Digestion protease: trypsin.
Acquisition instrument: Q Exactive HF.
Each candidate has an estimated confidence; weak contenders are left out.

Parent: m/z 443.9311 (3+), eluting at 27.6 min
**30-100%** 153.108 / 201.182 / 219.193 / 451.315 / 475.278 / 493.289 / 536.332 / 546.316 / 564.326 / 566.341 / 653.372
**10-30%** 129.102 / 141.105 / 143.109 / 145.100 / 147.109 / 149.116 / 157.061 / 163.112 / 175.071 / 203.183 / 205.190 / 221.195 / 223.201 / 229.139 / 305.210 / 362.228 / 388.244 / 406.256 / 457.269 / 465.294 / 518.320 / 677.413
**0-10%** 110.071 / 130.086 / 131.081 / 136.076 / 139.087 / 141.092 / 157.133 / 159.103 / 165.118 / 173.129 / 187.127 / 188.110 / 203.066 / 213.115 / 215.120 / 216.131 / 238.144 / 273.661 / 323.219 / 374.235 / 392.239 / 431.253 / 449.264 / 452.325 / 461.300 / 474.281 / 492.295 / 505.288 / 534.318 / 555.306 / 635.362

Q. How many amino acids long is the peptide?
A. 7 residues.

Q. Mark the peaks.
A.
451.315,y1 +K[iTRAQ8plex]
566.341,y2 +D
653.372,y3 +S
406.256,b1 +[iTRAQ8plex]-T
493.289,b2 +S
564.326,b3 +A
677.413,b4 +L
635.362,y3-H2O
475.278,b2-H2O
546.316,b3-H2O
465.294,a2
536.332,a3
175.071,int SD-CO
203.066,int SD
305.210,tag ion

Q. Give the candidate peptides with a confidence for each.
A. [iTRAQ8plex]-TSALSDK[iTRAQ8plex]
Estimated confidence: 99%

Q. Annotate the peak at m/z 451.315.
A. Peak m/z 451.315 -> y1: the last residue (K), charge 1+.